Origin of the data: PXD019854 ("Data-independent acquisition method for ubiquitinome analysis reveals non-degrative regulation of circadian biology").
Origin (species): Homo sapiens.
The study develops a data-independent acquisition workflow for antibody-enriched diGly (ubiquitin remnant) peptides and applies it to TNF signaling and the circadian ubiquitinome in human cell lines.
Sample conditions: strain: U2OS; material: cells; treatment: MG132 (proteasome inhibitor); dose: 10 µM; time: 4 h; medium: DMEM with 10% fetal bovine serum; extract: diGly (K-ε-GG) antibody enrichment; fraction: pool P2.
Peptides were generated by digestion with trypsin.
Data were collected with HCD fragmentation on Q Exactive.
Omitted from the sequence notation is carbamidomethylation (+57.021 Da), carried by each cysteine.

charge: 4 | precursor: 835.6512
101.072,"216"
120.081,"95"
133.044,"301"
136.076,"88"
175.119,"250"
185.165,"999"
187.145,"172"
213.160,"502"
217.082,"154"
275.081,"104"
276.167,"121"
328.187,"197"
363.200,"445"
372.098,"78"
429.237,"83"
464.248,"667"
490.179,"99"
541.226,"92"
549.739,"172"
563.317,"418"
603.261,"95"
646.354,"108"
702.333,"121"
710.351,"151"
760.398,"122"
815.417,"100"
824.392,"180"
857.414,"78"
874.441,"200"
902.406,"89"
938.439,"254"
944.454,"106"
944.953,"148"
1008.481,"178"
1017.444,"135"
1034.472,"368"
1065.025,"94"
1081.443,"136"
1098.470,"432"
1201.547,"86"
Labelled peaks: 175.119 [y1], 276.167 [y2], 363.200 [y3], 464.248 [y4], 563.317 [y5], 710.351 [y6], 824.392 [y7], 938.439 [y8], 1098.470 [y9], 549.739 [y9++], 213.160 [b2], 328.187 [b3], 429.237 [b4], 702.333 [b7], 815.417 [b8], 944.454 [b17++], 1008.481 [b18++], 1065.025 [b19++], 646.354 [y6-CH4SO], 760.398 [y7-CH4SO], 874.441 [y8-CH4SO], 1034.472 [y9-CH4SO], 1081.443 [y9-NH3], 541.226 [y9-NH3++], 185.165 [a2], 217.082 [internal-DT], 275.081 [internal-CN], 101.072 [immonium Q], 120.081 [immonium F], 133.044 [immonium C(cam)], 944.953 [b17++ 13C]
Best candidate: VLDTSDALK[GG]AFHDM[Oxidation]GGVQLICNNM[Oxidation]VTSTR
Estimated confidence: 0.99
Not ruled out: -
Cleavages seen: 17 of 28
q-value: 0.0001
Measured neutral mass: 3338.576 Da
Order not fixed by the main ion series: V1-L2, S5-A7, K9-V17